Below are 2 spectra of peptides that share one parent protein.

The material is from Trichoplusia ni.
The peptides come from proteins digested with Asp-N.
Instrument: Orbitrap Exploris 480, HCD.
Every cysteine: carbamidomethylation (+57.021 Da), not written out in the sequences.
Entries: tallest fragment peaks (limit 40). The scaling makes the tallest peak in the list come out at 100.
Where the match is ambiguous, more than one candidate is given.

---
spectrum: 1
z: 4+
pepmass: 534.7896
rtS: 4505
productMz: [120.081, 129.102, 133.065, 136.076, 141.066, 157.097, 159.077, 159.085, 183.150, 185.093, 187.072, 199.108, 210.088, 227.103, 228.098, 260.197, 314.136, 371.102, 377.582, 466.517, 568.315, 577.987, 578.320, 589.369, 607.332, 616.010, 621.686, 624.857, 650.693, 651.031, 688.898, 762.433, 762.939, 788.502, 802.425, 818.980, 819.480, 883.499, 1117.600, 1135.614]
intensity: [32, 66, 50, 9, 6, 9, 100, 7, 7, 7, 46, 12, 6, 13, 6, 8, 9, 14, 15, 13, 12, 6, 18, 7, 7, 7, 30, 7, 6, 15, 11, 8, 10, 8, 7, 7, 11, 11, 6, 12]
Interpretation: DASPELFKISEMAKSNKKL
Probability correct: 99%
Fragment matches:
120.081 F immonium
157.097 internal SP-28
159.077 a2
185.093 internal SP
187.072 b2
199.108 internal PE-28
227.103 internal PE
260.197 y2
314.136 internal SPE
466.517 y16^4+
568.315 y10^2+
589.369 y5
621.686 y16^3+
624.857 y11^2+
650.693 y17^3+
651.031 y17^3+ M+1
688.898 y12^2+
762.433 y13^2+
762.939 y13^2+ M+1
788.502 y7
818.980 y14^2+
819.480 y14^2+ M+1
883.499 y15^2+
1117.600 y10-18
1135.614 y10

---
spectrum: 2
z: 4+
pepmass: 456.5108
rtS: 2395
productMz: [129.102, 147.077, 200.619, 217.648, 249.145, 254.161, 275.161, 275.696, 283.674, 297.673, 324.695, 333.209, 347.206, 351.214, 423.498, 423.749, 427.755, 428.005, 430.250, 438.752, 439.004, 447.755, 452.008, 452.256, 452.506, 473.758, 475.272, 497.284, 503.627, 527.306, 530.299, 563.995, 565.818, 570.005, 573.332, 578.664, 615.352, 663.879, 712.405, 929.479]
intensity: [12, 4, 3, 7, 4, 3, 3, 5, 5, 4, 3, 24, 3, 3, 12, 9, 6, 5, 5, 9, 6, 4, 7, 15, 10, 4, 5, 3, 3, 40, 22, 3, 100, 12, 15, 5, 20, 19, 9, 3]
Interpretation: DKRPPVALTRVRTEGGA
Probability correct: 99%
Fragment matches:
147.077 y2
200.619 b3^2+
249.145 b4^2+
254.161 internal RP
297.673 b5^2+
347.206 b6^2+
351.214 internal RPP
427.755 y16^4+
428.005 y16^4+ M+1
452.008 prec-18^4+
452.256 prec-17^4+
452.506 prec-17^4+ M+1
473.758 y9^2+
475.272 y14^3+
497.284 b4
527.306 y15^3+
530.299 y10^2+
565.818 y11^2+
570.005 y16^3+
578.664 b16^3+
615.352 y12^2+
663.879 y13^2+
712.405 y14^2+
929.479 y9-17

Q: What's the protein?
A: Protein virilizer (LOC113498227, A0A7E5W057).